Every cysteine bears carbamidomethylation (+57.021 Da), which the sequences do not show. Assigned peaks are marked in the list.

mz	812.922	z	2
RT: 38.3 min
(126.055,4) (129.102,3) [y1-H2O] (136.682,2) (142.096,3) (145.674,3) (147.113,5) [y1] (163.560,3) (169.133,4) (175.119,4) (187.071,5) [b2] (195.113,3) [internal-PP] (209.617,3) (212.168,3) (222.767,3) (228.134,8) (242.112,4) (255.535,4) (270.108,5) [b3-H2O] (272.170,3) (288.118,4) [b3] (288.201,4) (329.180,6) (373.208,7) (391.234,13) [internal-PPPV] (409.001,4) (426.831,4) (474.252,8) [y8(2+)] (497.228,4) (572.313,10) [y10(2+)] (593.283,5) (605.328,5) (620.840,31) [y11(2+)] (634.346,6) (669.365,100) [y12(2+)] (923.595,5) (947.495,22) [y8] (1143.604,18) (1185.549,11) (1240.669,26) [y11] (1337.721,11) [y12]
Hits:
1. DATPPPVPAERPSYK | 90%
Mods: none; Backbone bonds with an ion: 6 of 14; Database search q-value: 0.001; Organism: Mus musculus; Precursor neutral mass: 1623.829 Da

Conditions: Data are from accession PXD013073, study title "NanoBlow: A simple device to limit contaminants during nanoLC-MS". The sample was obtained from Mus musculus. Sample conditions: material: brain tryptic digest; dose: 100 ng peptide injected. Protein digestion was performed with trypsin. Recorded with HCD fragmentation (instrument: Q Exactive).